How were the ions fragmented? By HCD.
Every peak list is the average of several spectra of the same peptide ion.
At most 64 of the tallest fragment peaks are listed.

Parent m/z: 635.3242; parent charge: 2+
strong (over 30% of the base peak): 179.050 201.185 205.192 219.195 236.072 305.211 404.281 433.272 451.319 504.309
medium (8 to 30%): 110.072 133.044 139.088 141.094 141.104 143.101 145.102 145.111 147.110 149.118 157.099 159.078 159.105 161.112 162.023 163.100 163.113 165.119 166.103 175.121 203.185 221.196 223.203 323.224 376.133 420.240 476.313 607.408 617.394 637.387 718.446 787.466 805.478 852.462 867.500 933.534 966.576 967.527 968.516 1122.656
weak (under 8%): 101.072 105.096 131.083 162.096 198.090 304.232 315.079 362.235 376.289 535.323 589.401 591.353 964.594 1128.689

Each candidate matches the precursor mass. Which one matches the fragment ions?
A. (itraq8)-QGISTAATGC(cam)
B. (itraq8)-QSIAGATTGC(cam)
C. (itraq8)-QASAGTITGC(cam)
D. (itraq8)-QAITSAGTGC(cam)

(itraq8)-QAITSAGTGC(cam), choice D. The b and y ion matches total 4 for A, 4 for B, 6 for C and 8 for D.

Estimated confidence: secure, 99%
Peak identities: 101.072 = Imm-Q | 133.044 = Imm-C(cam) | 179.050 = y(1) | 236.072 = y(2) | 305.211 = whole tag | 376.133 = y(4)-H2O | 433.272 = b(1) | 476.313 = a(2) | 504.309 = b(2) | 589.401 = a(3) | 617.394 = b(3) | 718.446 = b(4) | 787.466 = b(5)-H2O | 805.478 = b(5) | 933.534 = b(7)